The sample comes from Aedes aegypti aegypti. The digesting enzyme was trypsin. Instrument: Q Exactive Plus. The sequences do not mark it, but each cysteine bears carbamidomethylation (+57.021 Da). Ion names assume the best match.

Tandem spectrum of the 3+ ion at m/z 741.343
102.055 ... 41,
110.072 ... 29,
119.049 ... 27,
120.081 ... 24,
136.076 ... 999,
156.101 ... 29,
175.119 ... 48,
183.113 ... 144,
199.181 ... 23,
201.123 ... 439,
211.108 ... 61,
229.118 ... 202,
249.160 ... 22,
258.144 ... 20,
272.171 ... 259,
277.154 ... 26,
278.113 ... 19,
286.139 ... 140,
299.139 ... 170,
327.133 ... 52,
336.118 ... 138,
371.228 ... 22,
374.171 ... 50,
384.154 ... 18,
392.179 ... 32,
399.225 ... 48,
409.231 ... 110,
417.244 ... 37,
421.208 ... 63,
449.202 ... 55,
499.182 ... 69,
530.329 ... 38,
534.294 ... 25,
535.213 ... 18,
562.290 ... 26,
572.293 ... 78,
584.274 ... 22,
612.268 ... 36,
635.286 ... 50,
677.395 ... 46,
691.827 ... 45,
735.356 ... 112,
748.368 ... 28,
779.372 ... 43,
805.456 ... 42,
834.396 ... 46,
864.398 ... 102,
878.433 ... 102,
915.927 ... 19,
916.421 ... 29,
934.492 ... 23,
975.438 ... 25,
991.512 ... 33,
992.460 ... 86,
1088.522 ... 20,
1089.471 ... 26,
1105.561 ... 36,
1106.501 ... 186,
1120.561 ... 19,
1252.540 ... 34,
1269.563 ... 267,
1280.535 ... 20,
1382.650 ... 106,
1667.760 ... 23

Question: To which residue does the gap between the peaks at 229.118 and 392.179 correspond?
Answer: The residue mass of tyrosine (Y) is 163.063, which matches the gap of 163.061.

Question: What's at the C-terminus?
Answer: Arginine, R.

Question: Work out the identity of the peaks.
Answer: 175.119 is y1 +R, 272.171 is y2 +P, 409.231 is y3 +H, 572.293 is y4 +Y, 735.356 is y5 +Y, 864.398 is y6 +E, 992.460 is y7 +Q, 1106.501 is y8 +N, 1269.563 is y9 +Y, 635.286 is y9++, 1382.650 is y10 +I, 691.827 is y10++, 748.368 is y11++ +I, 834.396 is y13++ +GD, 915.927 is y14++ +Y, 229.118 is b2 +EV, 392.179 is b3 +Y, 612.268 is b5 +YG, 975.438 is y7-NH3, 1089.471 is y8-NH3, 1252.540 is y9-NH3, 211.108 is b2-H2O, 374.171 is b3-H2O, 102.055 is a1, 201.123 is a2, 584.274 is a5, 249.160 is internal IY-CO, 277.154 is internal IY, 278.113 is internal YN, 286.139 is internal GDI, 299.139 is internal YY-CO, 327.133 is internal YY, 336.118 is internal YGD, 384.154 is internal YYG, 399.225 is internal GDII, 449.202 is internal YGDI, 499.182 is internal YYGD, 535.213 is internal YNQE, 110.072 is H immonium, 136.076 is Y immonium, 916.421 is y14++ isotope

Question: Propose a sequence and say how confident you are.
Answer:
1. EVYYGDIIYNQEYYHPR: 99%

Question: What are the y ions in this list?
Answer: y1, y2, y3, y4, y5, y6, y7, y8, y9, y10, y11, y13 and y14.

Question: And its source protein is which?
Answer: Vitellogenin-A1 (VGA1, Q16927), residues 2001 to 2017 (shared; other genes: 1).

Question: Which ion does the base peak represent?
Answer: Ion: Y immonium. m/z: 136.076. Corresponds to the immonium ion of tyrosine.

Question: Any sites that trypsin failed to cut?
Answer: There are none.